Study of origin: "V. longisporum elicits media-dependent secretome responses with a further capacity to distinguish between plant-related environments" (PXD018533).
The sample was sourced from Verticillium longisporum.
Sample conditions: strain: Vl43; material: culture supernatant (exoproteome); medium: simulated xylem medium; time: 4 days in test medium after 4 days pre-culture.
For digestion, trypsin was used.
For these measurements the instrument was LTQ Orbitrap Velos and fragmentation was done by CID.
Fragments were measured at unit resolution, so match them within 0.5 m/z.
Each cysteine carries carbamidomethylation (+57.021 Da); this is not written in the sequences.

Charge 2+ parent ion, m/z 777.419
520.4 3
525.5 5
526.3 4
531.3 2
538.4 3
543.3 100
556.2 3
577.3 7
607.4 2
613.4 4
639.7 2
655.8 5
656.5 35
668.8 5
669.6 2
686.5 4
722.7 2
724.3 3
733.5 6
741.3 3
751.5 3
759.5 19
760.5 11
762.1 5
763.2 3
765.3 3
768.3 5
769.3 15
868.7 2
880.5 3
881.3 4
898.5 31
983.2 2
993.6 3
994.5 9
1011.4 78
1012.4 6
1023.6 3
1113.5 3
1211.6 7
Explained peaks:
- 543.3: y(5)
- 656.5: y(6)
- 868.7: y(8)
- 1211.6: y(11)
- 686.5: b(6)
- 898.5: b(8)
- 1011.4: b(9)
- 751.5: y(7)-H2O
- 880.5: b(8)-H2O
- 993.6: b(9)-H2O
- 994.5: b(9)-NH3
- 1012.4: b(9) iso1
Matches:
1. NEVSQQVILPGNQK: 0.90
Mods: none; Bond coverage: 4 of 13; Order not shown by the fragments: N1-V3, S4-Q6, V7-I8, P10-K14